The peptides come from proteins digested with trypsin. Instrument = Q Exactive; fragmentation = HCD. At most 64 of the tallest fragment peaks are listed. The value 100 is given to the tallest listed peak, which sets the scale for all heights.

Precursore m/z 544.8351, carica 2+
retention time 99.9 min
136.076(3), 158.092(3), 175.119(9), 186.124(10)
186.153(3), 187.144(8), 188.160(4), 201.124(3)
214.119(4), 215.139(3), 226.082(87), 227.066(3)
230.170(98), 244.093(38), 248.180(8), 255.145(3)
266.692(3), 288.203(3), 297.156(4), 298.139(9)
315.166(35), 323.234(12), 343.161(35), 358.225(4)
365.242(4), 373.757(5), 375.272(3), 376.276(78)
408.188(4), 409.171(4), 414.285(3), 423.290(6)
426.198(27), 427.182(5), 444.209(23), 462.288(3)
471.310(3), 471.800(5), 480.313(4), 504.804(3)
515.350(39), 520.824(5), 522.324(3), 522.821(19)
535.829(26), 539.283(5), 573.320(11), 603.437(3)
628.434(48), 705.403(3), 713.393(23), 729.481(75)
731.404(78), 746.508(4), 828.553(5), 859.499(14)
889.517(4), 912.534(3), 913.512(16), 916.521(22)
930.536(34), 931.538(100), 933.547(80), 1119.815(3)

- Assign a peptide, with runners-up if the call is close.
  [Acetyl]-SNVTLRK[TMT6plex] (0.98)

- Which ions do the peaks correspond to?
  186.12 [int NV-CO]; 187.14 [int TL-CO]; 201.12 [int VT]; 214.12 [int NV]; 215.14 [int TL]; 226.08 [b2-H2O]; 227.07 [b2-NH3]; 230.17 [whole tag]; 244.09 [b2]; 315.17 [a3]; 343.16 [b3]; 365.24 [y4-NH3++]; 373.76 [y4++]; 376.28 [y1]; 414.29 [y5-H2O++]; 423.29 [y5++]; 426.20 [b4-H2O]; 427.18 [b4-NH3]; 444.21 [b4]; 471.31 [y6-H2O++]; 471.80 [y6-NH3++]; 480.31 [y6++]; 515.35 [y2-NH3]; 535.83 [precursor-H2O++]; 539.28 [b5-H2O]; 628.43 [y3-NH3]; 713.39 [b6]; 729.48 [y4-NH3]; 746.51 [y4]; 828.55 [y5-NH3]

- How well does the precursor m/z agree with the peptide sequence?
  Expected m/z 544.8349; deviation +0.4 ppm.

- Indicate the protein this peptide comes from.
  Sciellin (SCEL, O95171), residues 2 to 8.

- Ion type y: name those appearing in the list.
  y1, y4, y5 and y6.